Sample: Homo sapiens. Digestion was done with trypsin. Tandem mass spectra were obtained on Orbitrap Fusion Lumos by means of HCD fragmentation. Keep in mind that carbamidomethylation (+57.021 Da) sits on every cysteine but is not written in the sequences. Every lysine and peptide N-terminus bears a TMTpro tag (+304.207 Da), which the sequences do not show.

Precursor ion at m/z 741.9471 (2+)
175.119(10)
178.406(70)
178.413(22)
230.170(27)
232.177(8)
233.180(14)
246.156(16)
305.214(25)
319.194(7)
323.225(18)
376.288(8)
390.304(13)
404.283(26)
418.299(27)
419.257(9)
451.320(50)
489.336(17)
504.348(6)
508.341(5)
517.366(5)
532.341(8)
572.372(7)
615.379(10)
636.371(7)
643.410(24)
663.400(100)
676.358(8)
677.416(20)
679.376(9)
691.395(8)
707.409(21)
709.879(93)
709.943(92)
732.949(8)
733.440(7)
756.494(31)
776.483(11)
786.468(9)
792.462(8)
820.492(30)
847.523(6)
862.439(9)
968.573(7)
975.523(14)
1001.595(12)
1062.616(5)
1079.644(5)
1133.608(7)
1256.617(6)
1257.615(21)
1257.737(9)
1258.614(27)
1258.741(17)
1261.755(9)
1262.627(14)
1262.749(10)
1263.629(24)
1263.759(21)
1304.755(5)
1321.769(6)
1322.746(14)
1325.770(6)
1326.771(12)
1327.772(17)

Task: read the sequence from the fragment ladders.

Precursor record: m/z 741.9471 | charge 2+ | neutral mass 1481.880 Da.

Beginning at water plus a proton (19.018), read the y ions from the C-terminus:
y1 451.320: +432.302 = K(+304.21)
y3 663.400: +212.080 = tentatively D + P, order unknown
y4 776.483: +113.083 = L/I
y5 847.523: +71.040 = A
What is left from the last y ion to MH+: 635.36 = an unread stretch

Series: b; read from: N-terminus; start: a proton (1.007):
b1 418.299: +417.292 = L/I with the terminal +304.21
b2 489.336: +71.037 = A
b3 636.371: +147.035 = M(+15.99)
b4 707.409: +71.038 = A
b5 820.492: +113.083 = L/I
End of the b ladder to MH+ - H2O: 644.38 = an unread stretch

These singly charged ions give only part of the sequence: LAM(ox)AL<gap 212.080>K. Leu and Ile weigh the same, so both are written L.

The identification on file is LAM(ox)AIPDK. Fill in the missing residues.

212.080 = PD (calculated 212.080)
Peptide mass: 1481.877 Da (calculated).

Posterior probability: 0.99
Labelled peaks: 305.214: cleaved tag, 390.304: a1, 418.299: b1, 451.320: y1, 489.336: b2, 572.372: b3-CH4SO, 636.371: b3, 643.410: b4-CH4SO, 663.400: y3, 707.409: b4, 709.943: parent-CH4SO++, 733.440: parent-NH3++, 756.494: b5-CH4SO, 776.483: y4, 820.492: b5, 847.523: y5, 968.573: b7-CH4SO, 1001.595: y7-CH4SO